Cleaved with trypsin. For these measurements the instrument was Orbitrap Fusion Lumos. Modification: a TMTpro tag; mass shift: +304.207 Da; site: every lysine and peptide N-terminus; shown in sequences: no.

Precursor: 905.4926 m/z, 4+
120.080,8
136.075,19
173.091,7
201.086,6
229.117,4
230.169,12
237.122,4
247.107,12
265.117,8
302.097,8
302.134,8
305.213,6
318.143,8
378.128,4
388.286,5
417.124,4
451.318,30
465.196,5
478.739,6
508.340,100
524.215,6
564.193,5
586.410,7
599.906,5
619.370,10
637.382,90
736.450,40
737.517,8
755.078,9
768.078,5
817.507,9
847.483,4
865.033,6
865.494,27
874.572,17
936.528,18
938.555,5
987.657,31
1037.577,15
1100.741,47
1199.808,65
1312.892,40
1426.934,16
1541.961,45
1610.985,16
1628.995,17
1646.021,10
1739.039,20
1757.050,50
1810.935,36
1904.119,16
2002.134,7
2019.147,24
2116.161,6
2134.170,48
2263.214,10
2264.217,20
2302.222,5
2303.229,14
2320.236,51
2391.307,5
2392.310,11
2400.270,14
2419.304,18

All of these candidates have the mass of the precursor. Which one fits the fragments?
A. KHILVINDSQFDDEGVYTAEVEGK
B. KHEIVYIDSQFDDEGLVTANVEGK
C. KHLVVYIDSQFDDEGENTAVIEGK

A = KHILVINDSQFDDEGVYTAEVEGK. Per candidate, the matched b and y ions number 24 for A, 7 for B and 6 for C.

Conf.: 0.99
Assignments: 120.080 = immonium F | 136.075 = immonium Y | 173.091 = int. TA | 201.086 = int. AE | 229.117 = int. EV | 237.122 = int. YT-CO | 247.107 = int. YT-H2O | 265.117 = int. YT | 302.097 = int. DEG | 302.134 = int. TAE | 305.213 = intact tag | 378.128 = int. FDD | 417.124 = int. DDEG | 451.318 = y1 | 465.196 = int. YTAE | 508.340 = y2 | 619.370 = y3-H2O | 637.382 = y3 | 736.450 = y4 | 737.517 = b1 | 755.078 = b14+++ | 847.483 = y5-H2O | 865.494 = y5 | 874.572 = b2 | 936.528 = y6 | 987.657 = b3 | 1037.577 = y7 | 1100.741 = b4 | 1199.808 = b5 | 1312.892 = b6 | 1426.934 = b7 | 1541.961 = b8 | 1610.985 = b9-H2O | 1628.995 = b9 | 1739.039 = b10-H2O | 1757.050 = b10 | 1904.119 = b11 | 2002.134 = b12-NH3 | 2019.147 = b12 | 2116.161 = b13-H2O | 2134.170 = b13 | 2263.214 = b14 | 2264.217 = b14 13C | 2302.222 = b15-H2O | 2320.236 = b15 | 2391.307 = a16 | 2392.310 = a16 13C | 2419.304 = b16